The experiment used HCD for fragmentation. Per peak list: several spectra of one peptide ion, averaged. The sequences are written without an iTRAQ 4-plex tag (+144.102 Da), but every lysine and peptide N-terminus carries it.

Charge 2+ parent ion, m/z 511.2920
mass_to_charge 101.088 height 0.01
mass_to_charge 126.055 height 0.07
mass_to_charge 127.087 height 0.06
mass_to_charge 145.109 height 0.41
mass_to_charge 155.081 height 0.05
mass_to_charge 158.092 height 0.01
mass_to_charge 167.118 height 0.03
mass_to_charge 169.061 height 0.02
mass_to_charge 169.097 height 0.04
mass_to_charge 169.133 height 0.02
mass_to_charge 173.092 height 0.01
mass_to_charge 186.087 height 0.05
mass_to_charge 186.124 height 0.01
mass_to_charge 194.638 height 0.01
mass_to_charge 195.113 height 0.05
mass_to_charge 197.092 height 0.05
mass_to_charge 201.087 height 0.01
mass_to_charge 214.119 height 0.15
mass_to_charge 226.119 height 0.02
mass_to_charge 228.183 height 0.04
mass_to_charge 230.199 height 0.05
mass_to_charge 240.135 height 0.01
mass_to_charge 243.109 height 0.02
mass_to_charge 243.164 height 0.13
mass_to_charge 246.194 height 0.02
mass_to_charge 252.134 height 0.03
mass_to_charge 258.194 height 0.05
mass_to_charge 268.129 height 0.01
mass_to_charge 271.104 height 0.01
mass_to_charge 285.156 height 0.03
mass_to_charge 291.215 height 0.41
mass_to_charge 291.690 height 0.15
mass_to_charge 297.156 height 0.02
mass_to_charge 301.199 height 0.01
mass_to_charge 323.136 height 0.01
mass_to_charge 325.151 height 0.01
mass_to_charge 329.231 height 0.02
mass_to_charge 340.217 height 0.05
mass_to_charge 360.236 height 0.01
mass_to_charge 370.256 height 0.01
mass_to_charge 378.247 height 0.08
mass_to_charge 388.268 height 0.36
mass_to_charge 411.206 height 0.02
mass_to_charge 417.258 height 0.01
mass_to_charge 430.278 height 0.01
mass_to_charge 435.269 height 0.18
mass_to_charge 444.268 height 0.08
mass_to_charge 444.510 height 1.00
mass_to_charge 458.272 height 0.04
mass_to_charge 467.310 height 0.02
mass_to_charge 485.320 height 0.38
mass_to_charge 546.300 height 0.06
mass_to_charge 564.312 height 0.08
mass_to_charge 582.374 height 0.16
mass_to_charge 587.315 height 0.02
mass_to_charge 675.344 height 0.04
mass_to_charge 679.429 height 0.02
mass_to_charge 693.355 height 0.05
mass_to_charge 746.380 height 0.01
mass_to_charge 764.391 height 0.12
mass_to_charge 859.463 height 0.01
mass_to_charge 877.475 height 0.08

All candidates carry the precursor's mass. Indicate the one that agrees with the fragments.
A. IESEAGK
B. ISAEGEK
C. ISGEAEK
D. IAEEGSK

D

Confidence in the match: confident
Identified fragments: 291.22 [y1]; 378.25 [y2]; 435.27 [y3]; 564.31 [y4]; 693.36 [y5]; 764.39 [y6]; 258.19 [b1]; 329.23 [b2]; 458.27 [b3]; 587.32 [b4]; 360.24 [y2-18]; 417.26 [y3-18]; 546.30 [y4-18]; 675.34 [y5-18]; 746.38 [y6-18]; 230.20 [a1]; 430.28 [a3]; 145.11 [whole tag]